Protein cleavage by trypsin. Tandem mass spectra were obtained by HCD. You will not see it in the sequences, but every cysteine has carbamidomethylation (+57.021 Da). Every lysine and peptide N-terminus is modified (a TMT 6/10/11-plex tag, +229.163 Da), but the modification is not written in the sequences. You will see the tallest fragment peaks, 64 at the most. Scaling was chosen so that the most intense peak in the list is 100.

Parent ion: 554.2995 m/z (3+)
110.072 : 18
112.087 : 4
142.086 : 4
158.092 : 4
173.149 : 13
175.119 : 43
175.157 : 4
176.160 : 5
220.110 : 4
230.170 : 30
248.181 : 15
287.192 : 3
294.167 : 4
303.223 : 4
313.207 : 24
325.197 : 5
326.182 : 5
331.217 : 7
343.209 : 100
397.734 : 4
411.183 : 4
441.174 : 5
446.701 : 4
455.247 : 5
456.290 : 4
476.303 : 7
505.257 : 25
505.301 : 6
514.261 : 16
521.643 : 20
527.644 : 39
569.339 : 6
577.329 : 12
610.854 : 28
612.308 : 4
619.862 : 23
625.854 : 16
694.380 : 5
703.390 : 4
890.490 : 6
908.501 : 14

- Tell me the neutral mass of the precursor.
  By the relation M = (m/z − 1.00728) × 3, M is 1659.877 Da.

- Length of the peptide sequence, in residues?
  Residues: 11.

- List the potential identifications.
  T[Phospho]PPKSPGDPAR
Estimated confidence: almost certain, 98%
Could also be: n/a

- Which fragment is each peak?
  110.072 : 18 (?)
112.087 : 4 (imm. R-NH3)
142.086 : 4 (?)
158.092 : 4 (y1-NH3+)
173.149 : 13 (?)
175.119 : 43 (y1+)
175.157 : 4 (?)
176.160 : 5 (?)
220.110 : 4 (?)
230.170 : 30 (tag ion)
248.181 : 15 (?)
287.192 : 3 (?)
294.167 : 4 (?)
303.223 : 4 (?)
313.207 : 24 (?)
325.197 : 5 (y3-H2O+)
326.182 : 5 (y3-NH3+)
331.217 : 7 (?)
343.209 : 100 (y3+)
397.734 : 4 (?)
411.183 : 4 (b1+)
441.174 : 5 (?)
446.701 : 4 (?)
455.247 : 5 (?)
456.290 : 4 (?)
476.303 : 7 (b5-H3PO4++)
505.257 : 25 (?)
505.301 : 6 (?)
514.261 : 16 (?)
521.643 : 20 (p-H3PO4+++)
527.644 : 39 (?)
569.339 : 6 (?)
577.329 : 12 (y9++)
610.854 : 28 (b8-H3PO4++)
612.308 : 4 (y6+)
619.862 : 23 (?)
625.854 : 16 (y10++)
694.380 : 5 (?)
703.390 : 4 (?)
890.490 : 6 (?)
908.501 : 14 (?)